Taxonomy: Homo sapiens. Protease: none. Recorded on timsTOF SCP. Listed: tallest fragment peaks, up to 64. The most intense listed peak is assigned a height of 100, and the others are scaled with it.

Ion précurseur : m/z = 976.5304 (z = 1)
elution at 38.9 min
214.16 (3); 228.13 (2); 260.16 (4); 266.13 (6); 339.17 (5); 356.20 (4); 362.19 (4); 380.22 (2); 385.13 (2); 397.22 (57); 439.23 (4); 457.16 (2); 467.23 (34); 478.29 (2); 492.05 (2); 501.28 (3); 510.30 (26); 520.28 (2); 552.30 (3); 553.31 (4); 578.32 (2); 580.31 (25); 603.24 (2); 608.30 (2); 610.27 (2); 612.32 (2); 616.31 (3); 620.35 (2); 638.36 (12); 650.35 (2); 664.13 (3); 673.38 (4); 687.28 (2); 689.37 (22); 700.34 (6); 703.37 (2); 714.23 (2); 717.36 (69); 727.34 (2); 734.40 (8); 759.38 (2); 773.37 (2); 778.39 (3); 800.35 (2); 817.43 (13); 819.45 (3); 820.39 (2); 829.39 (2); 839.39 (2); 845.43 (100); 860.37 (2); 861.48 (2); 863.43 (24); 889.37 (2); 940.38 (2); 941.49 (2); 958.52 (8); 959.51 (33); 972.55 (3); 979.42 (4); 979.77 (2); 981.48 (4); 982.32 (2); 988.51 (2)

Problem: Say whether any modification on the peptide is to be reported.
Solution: Yes, cyclisation to pyroglutamate on the N-terminus.

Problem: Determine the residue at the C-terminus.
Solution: Leucine or isoleucine, L/I.

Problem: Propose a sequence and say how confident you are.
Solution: [Gln->pyro-Glu]-QQVQIHQI (confidence 99%)

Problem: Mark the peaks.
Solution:
| m/z | ion |
|---|---|
| 260.16 | y2 |
| 397.22 | y3 |
| 510.30 | y4 |
| 638.36 | y5 |
| 339.17 | b3 |
| 467.23 | b4 |
| 580.31 | b5 |
| 717.36 | b6 |
| 845.43 | b7 |
| 700.34 | b6-NH3 |
| 439.23 | a4 |
| 689.37 | a6 |
| 817.43 | a7 |
| 958.52 | parent-H2O |
| 228.13 | internal QV |
| 266.13 | internal HQ |
| 478.29 | internal VQIH |